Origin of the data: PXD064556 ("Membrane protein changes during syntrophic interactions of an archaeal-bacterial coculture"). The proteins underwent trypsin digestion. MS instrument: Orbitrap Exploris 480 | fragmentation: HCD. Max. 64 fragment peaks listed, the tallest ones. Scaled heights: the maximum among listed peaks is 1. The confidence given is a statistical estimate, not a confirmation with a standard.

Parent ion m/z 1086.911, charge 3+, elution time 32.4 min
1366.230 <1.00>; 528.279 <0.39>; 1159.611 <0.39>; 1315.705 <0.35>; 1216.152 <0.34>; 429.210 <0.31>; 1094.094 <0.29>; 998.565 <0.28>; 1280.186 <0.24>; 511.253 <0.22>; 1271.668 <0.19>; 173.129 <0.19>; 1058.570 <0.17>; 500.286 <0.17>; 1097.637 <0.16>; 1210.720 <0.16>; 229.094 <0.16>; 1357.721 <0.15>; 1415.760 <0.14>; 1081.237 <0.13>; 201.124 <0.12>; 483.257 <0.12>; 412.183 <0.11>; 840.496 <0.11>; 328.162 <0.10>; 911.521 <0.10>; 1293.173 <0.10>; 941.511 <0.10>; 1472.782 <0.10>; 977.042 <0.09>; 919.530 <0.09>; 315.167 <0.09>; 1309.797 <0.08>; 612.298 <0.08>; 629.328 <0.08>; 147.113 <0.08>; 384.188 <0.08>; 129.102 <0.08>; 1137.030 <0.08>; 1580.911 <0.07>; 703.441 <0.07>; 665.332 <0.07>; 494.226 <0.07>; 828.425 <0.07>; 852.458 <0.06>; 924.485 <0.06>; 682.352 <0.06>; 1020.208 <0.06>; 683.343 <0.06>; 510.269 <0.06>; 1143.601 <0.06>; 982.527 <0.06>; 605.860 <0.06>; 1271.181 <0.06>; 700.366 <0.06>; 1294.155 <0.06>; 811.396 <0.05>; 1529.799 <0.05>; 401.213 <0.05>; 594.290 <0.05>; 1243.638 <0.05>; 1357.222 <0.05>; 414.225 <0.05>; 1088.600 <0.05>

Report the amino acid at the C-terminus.
It is lysine (K).

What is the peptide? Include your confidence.
1. SLNNVTAQLMAYDEKGDVVLVSAHSKELVK (0.99)

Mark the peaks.
- 129.10: y1-H2O+
- 147.11: y1+
- 173.13: a2+
- 201.12: b2+
- 229.09: int NN
- 315.17: b3+
- 328.16: int NNV
- 401.21: a4+
- 412.18: b4-NH3+
- 429.21: b4+
- 500.29: a5+
- 510.27: b5-H2O+
- 511.25: b5-NH3+
- 528.28: b5+
- 605.86: y11++
- 612.30: b6-NH3+
- 629.33: b6+
- 682.35: b7-H2O+
- 683.34: b7-NH3+
- 700.37: b7+
- 703.44: y6+
- 811.40: b8-NH3+
- 828.43: b8+
- 840.50: y7+
- 919.53: y17++
- 924.49: b9-NH3+
- 941.51: b9+
- 977.04: y18++
- 998.57: y9+
- 1020.21: y28+++
- 1058.57: y19++
- 1081.24: precursor-NH3+++
- 1094.09: y20++
- 1097.64: y10+
- 1143.60: b11+
- 1159.61: y21++
- 1210.72: y11+
- 1216.15: y22++
- 1271.18: y23-H2O++
- 1271.67: y23-NH3++
- 1280.19: y23++
- 1309.80: y12+
- 1315.71: y24++
- 1357.22: y25-H2O++
- 1357.72: y25-NH3++
- 1366.23: y25++
- 1415.76: y26++
- 1472.78: y27++
- 1529.80: y28++
- 1580.91: y15+